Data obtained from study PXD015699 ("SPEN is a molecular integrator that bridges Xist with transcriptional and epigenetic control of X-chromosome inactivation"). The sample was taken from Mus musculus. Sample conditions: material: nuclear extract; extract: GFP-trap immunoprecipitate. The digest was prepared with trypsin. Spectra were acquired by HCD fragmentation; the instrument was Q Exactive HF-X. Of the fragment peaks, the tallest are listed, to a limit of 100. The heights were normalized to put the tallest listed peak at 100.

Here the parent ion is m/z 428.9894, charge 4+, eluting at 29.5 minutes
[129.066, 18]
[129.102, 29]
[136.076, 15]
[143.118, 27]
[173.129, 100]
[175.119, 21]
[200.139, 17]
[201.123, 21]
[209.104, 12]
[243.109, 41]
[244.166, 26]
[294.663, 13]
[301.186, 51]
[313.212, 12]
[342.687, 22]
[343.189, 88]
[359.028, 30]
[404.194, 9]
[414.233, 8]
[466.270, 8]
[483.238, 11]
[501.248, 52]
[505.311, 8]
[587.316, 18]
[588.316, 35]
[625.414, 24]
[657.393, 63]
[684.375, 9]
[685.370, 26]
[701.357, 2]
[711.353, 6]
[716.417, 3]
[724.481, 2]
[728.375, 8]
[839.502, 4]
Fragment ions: 175.12 (y1), 625.41 (y5), 313.21 (y5++), 724.48 (y6), 839.50 (y7), 505.31 (y9++)
Proposed peptide: MKDVTEGIDVPKKPR
Posterior probability: 0.90
Mods: none
Chemical formula: C74H129N21O23S
Theoretical neutral mass: 1711.9291 Da
Mass error: -0.3 ppm
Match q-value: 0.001
Organism: Mus musculus